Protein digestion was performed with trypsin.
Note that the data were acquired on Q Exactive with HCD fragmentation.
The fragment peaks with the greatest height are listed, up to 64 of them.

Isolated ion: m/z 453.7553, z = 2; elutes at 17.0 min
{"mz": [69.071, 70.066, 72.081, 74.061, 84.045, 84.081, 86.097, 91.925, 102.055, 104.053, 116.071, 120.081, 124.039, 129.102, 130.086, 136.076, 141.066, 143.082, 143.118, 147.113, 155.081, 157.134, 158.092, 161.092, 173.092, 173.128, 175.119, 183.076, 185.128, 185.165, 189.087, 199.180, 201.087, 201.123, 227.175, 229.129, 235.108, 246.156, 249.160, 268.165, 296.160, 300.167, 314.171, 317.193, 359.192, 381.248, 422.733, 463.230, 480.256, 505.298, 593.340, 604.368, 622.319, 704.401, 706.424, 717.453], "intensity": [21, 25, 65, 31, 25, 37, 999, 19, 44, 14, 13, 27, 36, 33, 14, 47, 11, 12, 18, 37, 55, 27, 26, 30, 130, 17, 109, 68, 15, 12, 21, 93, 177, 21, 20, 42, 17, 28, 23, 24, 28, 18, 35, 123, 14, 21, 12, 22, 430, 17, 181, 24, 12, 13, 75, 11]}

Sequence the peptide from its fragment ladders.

The neutral mass is 905.496 Da for the 2+ precursor at m/z 453.7553.

Take water plus a proton (19.018) as the start and read the y series from the C-terminus:
y1 175.119: +156.101 = R
y2 246.156: +71.037 = A
y3 317.193: +71.037 = A
y4 480.256: +163.063 = Y
y5 593.340: +113.084 = L/I
y6 706.424: +113.084 = L/I
From the end of the y ladder to the whole peptide (MH+): 200.08 = possibly A + E

The b ions, taken from the N-terminus, build up from a proton (1.007):
b2 201.087: +200.080 = possibly A + E
b3 314.171: +113.084 = L/I

These steps get as far as <200.080>LLYAAR, leaving the gaps open. L stands for leucine or isoleucine, which have the same mass.

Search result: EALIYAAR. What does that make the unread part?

EA weighs 200.080, for the gap of 200.080.
The peptide's calculated mass is 905.497 Da.

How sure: 99%
Peak identities: 84.045 E-18 immonium | 86.097 L/I immonium | 102.055 a1 | 136.076 Y immonium | 143.082 internal AA | 157.134 internal AL-28 | 158.092 y1-17 | 173.092 a2 | 175.119 y1 | 183.076 b2-18 | 185.128 internal AL | 199.180 internal LI-28 | 201.087 b2 | 227.175 internal LI | 229.129 y2-17 | 235.108 internal YA | 246.156 y2 | 296.160 b3-18 | 300.167 y3-17 | 314.171 b3 | 317.193 y3 | 463.230 y4-17 | 480.256 y4 | 593.340 y5 | 706.424 y6